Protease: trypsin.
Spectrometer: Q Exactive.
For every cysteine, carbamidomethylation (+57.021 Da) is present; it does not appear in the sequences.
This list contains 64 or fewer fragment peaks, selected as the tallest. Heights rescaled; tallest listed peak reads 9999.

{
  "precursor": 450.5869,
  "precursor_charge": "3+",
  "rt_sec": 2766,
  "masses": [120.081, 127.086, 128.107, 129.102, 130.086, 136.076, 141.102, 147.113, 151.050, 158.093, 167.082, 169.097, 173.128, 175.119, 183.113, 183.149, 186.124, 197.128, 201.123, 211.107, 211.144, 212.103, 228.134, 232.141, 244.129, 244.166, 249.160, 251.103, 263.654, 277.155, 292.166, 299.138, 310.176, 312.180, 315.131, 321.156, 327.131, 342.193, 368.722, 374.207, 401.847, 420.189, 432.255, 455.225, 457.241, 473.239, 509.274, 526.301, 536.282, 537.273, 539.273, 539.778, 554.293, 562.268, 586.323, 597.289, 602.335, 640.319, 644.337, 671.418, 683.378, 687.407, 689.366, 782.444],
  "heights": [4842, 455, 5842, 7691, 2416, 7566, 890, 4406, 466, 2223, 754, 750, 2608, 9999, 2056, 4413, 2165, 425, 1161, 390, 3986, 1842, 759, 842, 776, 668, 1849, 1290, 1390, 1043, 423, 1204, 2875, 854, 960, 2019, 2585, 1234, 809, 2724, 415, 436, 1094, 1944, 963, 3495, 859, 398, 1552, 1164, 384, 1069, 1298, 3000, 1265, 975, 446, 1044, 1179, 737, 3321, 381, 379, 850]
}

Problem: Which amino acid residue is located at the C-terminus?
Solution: K (lysine).

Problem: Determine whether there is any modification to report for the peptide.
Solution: The answer is no.

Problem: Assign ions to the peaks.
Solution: 147.113 -> y1, 310.176 -> y2, 473.239 -> y3, 586.323 -> y4, 683.378 -> y5, 342.193 -> y5²⁺, 782.444 -> y6, 211.144 -> b2, 129.102 -> y1-H2O, 130.086 -> y1-NH3, 292.166 -> y2-H2O, 374.207 -> b7-NH3²⁺, 183.149 -> a2, 327.131 -> int PND, 455.225 -> int PNDK, 457.241 -> int NDKV, 537.273 -> int PIYY, 554.293 -> int PNDKV, 136.076 -> immonium Y

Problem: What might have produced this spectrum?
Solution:
  IPNDKVPIYYK [99%]

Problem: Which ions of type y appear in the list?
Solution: y1, y2, y3, y4, y5 and y6.